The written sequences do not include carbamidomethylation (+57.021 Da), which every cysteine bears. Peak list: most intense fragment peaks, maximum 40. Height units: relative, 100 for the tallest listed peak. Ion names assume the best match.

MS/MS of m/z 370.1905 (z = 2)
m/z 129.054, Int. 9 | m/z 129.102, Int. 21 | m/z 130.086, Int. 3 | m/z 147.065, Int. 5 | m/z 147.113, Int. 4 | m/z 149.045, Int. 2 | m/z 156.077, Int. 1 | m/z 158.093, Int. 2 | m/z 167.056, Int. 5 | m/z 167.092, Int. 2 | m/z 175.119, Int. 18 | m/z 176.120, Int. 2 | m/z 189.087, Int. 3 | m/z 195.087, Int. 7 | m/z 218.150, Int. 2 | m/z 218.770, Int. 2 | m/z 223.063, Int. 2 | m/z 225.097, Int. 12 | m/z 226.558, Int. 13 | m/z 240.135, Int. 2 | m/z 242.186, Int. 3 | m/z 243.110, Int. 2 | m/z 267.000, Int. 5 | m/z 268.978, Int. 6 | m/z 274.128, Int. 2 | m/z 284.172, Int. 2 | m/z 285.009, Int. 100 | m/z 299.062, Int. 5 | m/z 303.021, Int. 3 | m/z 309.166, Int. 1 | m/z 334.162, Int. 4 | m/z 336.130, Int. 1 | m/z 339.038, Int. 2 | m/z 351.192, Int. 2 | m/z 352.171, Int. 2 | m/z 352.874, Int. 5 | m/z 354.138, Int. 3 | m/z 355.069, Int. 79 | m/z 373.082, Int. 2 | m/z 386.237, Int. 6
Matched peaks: [(129.10, "y1-18"), (130.09, "y1-17"), (147.11, "y1"), (189.09, "a2"), (218.15, "y2"), (336.13, "b3-18"), (354.14, "b3"), (386.24, "y4")]
Possible peptides:
* SEHPAAK	good, 85%
Intensity explained: 13%
Cleavages seen: 3 of 6
Order taken from the database: S1-H3, P4-A5

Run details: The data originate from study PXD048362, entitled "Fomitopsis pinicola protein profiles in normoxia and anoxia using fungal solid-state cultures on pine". Species sampled: Fomitopsis pinicola. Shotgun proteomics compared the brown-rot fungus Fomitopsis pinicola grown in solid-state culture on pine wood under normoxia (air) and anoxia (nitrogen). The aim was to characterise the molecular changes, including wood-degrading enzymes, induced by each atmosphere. Protease: trypsin. MS/MS acquired on Orbitrap Exploris 480.